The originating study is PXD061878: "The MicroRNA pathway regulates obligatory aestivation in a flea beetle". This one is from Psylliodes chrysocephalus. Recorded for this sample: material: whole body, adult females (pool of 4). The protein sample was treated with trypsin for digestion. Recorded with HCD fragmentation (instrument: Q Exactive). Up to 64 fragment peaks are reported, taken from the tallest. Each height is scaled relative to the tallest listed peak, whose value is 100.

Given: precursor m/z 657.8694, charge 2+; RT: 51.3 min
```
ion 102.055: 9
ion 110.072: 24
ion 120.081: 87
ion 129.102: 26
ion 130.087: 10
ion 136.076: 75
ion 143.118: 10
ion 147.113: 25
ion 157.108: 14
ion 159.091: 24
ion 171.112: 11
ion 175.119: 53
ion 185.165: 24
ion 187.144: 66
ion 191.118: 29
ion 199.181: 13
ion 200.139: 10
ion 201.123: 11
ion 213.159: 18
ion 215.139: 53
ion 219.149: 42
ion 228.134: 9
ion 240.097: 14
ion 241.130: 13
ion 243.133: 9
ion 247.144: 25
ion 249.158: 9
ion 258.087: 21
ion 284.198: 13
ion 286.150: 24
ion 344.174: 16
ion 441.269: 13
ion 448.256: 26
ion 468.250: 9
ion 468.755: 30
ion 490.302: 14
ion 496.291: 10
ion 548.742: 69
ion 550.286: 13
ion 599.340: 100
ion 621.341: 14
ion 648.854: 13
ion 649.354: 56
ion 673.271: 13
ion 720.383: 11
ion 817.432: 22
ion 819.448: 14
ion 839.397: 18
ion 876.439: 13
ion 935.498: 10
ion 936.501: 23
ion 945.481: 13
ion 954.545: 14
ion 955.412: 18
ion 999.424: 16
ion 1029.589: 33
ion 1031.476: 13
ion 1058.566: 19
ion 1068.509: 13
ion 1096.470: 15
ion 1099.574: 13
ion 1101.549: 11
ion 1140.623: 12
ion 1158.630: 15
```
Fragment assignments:
  120.081 immonium F
  649.354 prec-NH3++
  175.119 y(1)
  1029.589 y(8)
  286.150 b(2)
  159.091 immonium W
  344.174 y(2)-NH3
  1158.630 y(9)
  157.108 y(1)-H2O
  819.448 y(6)
  954.545 b(8)
  648.854 prec-H2O++
  1140.623 b(9)
  496.291 b(4)
  102.055 immonium E
Rank 1: REPLPFTLWR - very high, 98%
Calculated mass: 1313.7244 Da; Precursor mass error: -0.1 ppm; Explained intensity: 27%; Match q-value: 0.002; Species: Psylliodes chrysocephalus; Precursor neutral mass: 1313.724 Da; Residues the ladder does not order: P3-L4, P5-L8